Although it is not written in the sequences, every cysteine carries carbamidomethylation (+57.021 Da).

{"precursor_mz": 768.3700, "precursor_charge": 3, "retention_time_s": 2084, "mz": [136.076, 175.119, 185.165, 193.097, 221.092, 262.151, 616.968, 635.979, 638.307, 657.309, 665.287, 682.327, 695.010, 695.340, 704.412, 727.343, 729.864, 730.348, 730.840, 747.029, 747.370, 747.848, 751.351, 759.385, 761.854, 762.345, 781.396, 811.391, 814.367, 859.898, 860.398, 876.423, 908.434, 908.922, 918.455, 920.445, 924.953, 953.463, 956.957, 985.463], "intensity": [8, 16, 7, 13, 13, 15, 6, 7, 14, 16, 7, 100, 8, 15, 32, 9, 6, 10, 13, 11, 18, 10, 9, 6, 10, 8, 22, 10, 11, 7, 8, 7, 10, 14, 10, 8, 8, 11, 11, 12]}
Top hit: GYLGPPHQGPPM(ox)HHVPGHESR
How sure: very high, 99%
Could also be: none close
Elemental formula: C101H147N33O28S; Precursor mass error: +2.9 ppm; Protein: Cleavage stimulation factor subunit 2 (CSTF2, P33240); Protein positions: 345-365; Taxon: Homo sapiens; Observed mass: 2302.088 Da
Peak annotations: 136.076 Y immonium, 175.119 y1, 193.097 a2, 221.092 b2, 262.151 y2, 657.309 y18(3+), 682.327 y6, 695.010 y19(3+), 695.340 y13-CH4SO(2+), 727.343 y13(2+), 761.854 b14(2+), 781.396 y7, 811.391 b15(2+), 876.423 y16-CH4SO(2+), 908.434 y16(2+), 918.455 y8, 953.463 y18-CH4SO(2+), 956.957 b18(2+), 985.463 y18(2+)

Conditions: Species sampled: Homo sapiens. Conditions of this sample: run type: fraction series; strain: HEK293; material: cells; dose: 250 µg peptide; fraction: 06. Digestion was done with trypsin. Ion dissociation was performed by HCD.